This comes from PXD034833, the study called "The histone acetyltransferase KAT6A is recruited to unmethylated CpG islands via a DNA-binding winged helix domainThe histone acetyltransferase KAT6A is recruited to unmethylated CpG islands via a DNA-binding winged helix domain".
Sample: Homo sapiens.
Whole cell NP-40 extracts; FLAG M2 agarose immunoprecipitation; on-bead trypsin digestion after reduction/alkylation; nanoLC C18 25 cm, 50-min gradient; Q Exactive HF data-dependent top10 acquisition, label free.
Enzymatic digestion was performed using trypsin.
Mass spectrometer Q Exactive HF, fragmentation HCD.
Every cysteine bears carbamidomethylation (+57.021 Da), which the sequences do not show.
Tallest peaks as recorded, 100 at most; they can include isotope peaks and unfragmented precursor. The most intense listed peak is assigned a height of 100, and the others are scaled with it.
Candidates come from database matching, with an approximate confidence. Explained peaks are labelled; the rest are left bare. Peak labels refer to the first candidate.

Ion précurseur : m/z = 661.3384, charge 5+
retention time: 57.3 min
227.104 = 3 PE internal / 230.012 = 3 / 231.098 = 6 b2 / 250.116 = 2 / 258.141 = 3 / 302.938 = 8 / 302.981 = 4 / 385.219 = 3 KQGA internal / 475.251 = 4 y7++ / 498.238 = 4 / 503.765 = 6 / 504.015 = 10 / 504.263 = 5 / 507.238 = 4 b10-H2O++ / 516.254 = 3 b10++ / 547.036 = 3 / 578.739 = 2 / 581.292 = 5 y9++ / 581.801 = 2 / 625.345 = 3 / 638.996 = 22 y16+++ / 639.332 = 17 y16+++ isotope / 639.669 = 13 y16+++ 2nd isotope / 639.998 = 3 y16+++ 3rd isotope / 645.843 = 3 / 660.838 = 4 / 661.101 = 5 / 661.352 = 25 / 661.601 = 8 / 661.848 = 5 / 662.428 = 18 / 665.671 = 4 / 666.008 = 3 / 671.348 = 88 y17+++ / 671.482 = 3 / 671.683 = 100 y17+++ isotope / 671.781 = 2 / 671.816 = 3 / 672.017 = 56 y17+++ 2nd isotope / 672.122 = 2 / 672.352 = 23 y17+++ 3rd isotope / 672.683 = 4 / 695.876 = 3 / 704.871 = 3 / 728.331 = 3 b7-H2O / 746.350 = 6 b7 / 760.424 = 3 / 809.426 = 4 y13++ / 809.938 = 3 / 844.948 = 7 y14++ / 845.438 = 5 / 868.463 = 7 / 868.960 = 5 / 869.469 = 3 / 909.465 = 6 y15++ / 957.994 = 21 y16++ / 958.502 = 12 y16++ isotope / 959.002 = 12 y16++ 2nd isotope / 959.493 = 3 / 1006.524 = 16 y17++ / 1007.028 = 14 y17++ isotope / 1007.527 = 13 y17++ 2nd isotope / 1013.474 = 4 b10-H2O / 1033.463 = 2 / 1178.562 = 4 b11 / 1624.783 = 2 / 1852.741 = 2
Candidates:
#1 TEMKQGAPTSFLPPEASQLKPDRQQFQSR (prob. 90%)
PTMs: none | Calculated monoisotopic mass: 3301.6514 Da | Share of listed intensity explained: 72% | Bonds covered: 11 of 28 | Protein: Heterogeneous nuclear ribonucleoprotein U-like protein 1 (HNRNPUL1, Q9BUJ2) | Location: 143-171 | Observed mass: 3301.656 Da | Residues the ladder does not order: T1-E2, M3-A7, P8-S10, S17-K20, P21-D22, R23-R29